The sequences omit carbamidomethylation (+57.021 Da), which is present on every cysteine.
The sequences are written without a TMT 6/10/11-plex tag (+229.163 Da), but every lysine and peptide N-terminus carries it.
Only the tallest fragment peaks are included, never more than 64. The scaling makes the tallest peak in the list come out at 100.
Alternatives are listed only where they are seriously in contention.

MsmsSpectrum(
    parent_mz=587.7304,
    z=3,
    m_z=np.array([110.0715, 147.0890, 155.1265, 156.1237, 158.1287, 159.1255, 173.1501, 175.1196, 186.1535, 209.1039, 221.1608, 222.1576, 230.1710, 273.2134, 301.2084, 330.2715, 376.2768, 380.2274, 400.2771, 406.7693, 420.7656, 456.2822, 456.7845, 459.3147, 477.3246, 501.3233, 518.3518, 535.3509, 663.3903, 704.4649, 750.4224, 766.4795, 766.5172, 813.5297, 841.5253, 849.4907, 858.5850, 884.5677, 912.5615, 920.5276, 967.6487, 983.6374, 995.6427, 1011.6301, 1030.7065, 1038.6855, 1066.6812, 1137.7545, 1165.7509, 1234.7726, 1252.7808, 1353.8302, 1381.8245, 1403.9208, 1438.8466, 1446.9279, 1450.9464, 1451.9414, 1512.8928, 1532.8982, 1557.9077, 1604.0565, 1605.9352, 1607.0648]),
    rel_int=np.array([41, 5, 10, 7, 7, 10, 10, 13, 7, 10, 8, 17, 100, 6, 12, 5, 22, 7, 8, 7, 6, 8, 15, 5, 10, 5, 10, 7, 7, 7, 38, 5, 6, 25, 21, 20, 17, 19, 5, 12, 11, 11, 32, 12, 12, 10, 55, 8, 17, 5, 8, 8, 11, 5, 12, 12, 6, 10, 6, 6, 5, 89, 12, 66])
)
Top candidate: SGKPKVTK [very likely, 90%]
PTMs: only the fixed ones | Chemical formula: C69[13C]16H149N15[15N]4O19 | Error: -0.1 ppm | Matched intensity: 15% | Bonds covered: 3 of 7 | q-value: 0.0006 | Protein match: Histone H1.3 (H1-3, P16402) | Observed mass: 1760.169 Da
Fragment annotation: intact tag 230.17 | y1 376.28 | y2-H2O 459.31 | y2 477.32 | y5 1030.71

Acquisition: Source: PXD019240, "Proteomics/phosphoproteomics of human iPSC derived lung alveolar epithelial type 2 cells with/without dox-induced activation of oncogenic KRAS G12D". Sample organism: Homo sapiens. The sample: strain: iPSC line with NKX2-1 GFP and SFTPC tdTomato reporters; material: iPSC-derived alveolar epithelial type 2 cells; genotype: doxycycline-inducible KRAS G12D in AAVS1; extract: whole proteome; tmt mix: doxycycline vs vehicle. Proteins were subjected to digestion with trypsin. These spectra were measured on Q Exactive HF-X. The peak lists were processed by MaxQuant, which moves fragments of known charge to their 1+ m/z.